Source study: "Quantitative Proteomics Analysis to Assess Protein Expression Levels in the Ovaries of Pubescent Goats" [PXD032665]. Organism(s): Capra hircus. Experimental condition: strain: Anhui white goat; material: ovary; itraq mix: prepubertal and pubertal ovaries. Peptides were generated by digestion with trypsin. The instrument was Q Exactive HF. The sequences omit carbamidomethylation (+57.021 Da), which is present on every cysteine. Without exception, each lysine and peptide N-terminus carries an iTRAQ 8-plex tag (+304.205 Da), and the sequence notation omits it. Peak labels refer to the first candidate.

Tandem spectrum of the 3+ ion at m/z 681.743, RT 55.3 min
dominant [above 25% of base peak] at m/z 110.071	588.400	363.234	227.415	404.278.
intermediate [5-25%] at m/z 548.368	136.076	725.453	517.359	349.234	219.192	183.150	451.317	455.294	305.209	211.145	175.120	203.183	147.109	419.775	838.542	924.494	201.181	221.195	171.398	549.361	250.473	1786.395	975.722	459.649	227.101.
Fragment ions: imm H 110.071, internal-PL-CO 183.150, internal-PL 211.145, whole tag 305.209, b4++ 363.234, b1 404.278, b5++ 419.775, y1 451.317, b6++ 455.294, b2 517.359, y2 548.368, b3 588.400, b4 725.453, b5 838.542, y5 924.494
Best match: VLAHLAPLFDNPK (confidence 99%)
Chemical formula: C82[13C]14H155N23[15N]2O23; Explained intensity: 69%; Cleavages seen: 9 of 12; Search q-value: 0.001; Neutral mass: 2042.207 Da